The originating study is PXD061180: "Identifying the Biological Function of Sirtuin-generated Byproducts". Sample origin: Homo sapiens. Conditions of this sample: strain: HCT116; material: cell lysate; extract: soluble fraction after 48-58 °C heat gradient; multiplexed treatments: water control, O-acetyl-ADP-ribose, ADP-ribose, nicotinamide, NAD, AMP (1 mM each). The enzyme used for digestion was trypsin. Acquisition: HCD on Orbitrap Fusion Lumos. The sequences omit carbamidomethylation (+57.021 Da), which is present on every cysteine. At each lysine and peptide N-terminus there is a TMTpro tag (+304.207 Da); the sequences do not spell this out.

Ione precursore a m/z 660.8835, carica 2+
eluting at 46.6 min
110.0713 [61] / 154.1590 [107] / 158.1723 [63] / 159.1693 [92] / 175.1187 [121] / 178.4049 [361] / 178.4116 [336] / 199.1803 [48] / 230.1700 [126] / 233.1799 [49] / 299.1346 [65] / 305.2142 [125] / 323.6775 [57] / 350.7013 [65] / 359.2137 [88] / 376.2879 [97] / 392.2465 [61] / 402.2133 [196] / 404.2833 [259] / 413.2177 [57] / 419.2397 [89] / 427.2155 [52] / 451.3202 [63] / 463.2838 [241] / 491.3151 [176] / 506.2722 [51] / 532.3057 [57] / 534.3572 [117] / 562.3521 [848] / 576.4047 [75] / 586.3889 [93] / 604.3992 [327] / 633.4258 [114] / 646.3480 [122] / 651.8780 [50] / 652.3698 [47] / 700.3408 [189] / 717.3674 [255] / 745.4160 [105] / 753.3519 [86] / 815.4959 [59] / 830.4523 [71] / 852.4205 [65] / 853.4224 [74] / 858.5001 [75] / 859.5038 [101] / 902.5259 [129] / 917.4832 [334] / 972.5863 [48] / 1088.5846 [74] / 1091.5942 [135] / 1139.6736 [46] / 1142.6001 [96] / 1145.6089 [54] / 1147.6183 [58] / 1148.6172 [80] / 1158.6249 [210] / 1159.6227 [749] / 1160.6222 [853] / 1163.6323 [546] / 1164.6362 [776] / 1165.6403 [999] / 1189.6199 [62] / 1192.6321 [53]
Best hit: VSIPNSPFR
Conf.: very strong
Elemental formula: C54[13C]7H98N14[15N]2O16 | Theoretical neutral mass: 1319.7522 Da | Precursor mass error: +0.2 ppm | Intensity explained: 25% | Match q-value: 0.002 | Species: Homo sapiens | Precursor neutral mass: 1319.752 Da | Cleavage: one end was not made by the enzyme
Explained peaks:
y(1): 175.1187
internal PNS: 299.1346
intact tag: 305.2142
a(1): 376.2879
y(3)-NH3: 402.2133
b(1): 404.2833
y(3): 419.2397
b(2): 491.3151
y(4): 506.2722
a(3): 576.4047
b(3)-H2O: 586.3889
b(3): 604.3992
p-H2O++: 651.8780
p-NH3++: 652.3698
y(6)-NH3: 700.3408
y(6): 717.3674
b(5): 815.4959
y(7): 830.4523
b(6): 902.5259
y(8): 917.4832